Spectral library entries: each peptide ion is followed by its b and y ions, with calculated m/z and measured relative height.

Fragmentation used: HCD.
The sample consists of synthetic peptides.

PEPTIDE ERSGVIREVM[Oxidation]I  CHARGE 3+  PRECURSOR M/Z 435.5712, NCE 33
BEGIN PEAKS
132.1019; 13 "y1"
279.1373; 2 "y2"
286.1510; 2 "b2"
399.7327; 11 "b7++"
430.2045; 9 "b4"
464.2540; 100 "b8++"
513.7881; 93 "b9++"
529.2729; 11 "b5"
587.3058; 24 "b10++"
642.3569; 3 "b6"
663.3494; 2 "y5"
1026.5691; 1 "b9"
END PEAKS

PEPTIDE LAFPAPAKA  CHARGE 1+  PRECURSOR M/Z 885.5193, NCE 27
BEGIN PEAKS
185.1284; 3 "b2"
218.1499; 8 "y2"
289.1870; 2 "y3"
332.1969; 8 "b3"
386.2398; 97 "y4"
429.2496; 6 "b4"
457.2769; 6 "y5"
500.2867; 12 "b5"
554.3297; 100 "y6"
597.3395; 3 "b6"
668.3766; 10 "b7"
701.3981; 34 "y7"
772.4352; 5 "y8"
796.4716; 6 "b8"
END PEAKS

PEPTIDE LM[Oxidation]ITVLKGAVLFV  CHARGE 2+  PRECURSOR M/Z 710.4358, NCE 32
BEGIN PEAKS
118.0863; 7 "y1"
261.1267; 100 "b2"
265.1547; 93 "y2"
367.2340; 5 "y7++"
374.2108; 23 "b3"
378.2387; 4 "y3"
436.7673; 2 "b8++"
472.2859; 10 "b9++"
475.2585; 12 "b4"
521.8201; 6 "b10++"
574.3269; 19 "b5"
578.3621; 3 "b11++"
687.4109; 17 "b6"
733.4607; 9 "y7"
815.5059; 4 "b7"
846.5447; 11 "y8"
872.5274; 4 "b8"
943.5645; 22 "b9"
945.6132; 7 "y9"
1042.6329; 41 "b10"
1046.6609; 16 "y10"
1155.7169; 22 "b11"
1159.7449; 15 "y11"
1302.7854; 2 "b12"
END PEAKS

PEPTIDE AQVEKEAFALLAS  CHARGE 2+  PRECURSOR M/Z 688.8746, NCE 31
BEGIN PEAKS
106.0499; 5 "y1"
177.0870; 27 "y2"
200.1030; 46 "b2"
290.1711; 9 "y3"
299.1714; 15 "b3"
378.6980; 2 "b7++"
428.2140; 12 "b4"
452.2322; 18 "b8++"
487.7507; 79 "b9++"
544.2928; 38 "b10++"
556.3090; 5 "b5"
600.8348; 3 "b11++"
685.3515; 8 "b6"
756.3887; 12 "b7"
903.4570; 17 "b8"
974.4942; 98 "b9"
1078.5779; 2 "y10"
1087.5782; 100 "b10"
1177.6464; 3 "y11"
1200.6624; 7 "b11"
END PEAKS